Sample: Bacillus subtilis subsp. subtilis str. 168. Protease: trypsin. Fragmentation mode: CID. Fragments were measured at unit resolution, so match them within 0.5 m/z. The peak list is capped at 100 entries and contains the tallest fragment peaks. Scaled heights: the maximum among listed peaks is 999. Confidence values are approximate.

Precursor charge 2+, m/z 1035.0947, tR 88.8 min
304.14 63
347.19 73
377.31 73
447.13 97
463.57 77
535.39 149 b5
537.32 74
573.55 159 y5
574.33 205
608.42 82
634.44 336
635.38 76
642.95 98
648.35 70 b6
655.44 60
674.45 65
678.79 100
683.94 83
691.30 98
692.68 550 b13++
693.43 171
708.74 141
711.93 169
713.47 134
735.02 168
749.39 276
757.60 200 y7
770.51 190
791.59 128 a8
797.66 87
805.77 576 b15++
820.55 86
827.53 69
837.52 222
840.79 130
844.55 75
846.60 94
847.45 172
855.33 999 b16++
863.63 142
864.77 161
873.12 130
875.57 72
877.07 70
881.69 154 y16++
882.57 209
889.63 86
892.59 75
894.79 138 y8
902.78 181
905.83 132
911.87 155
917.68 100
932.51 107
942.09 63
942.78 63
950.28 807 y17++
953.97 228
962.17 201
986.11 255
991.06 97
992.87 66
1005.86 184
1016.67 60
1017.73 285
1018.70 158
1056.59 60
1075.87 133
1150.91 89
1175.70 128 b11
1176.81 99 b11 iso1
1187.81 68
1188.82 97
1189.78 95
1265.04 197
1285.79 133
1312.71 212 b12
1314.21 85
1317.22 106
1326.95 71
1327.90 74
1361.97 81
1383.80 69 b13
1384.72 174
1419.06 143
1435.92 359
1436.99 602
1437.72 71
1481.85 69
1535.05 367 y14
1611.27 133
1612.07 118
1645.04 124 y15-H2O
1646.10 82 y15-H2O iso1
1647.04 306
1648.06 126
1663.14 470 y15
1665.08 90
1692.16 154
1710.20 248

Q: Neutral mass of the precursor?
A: It comes to 2068.175 Da, via (m/z − 1.00728) × 2.

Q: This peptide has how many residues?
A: Residue count: 19.

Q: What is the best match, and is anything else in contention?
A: VAHVQIGNNLEHALLVLTK - 0.99

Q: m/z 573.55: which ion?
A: Ion y5 is the peak at m/z 573.55: the last 5 residues (LVLTK), charge 1+.

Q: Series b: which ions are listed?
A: b5, b6, b11, b12, b13, b15 and b16.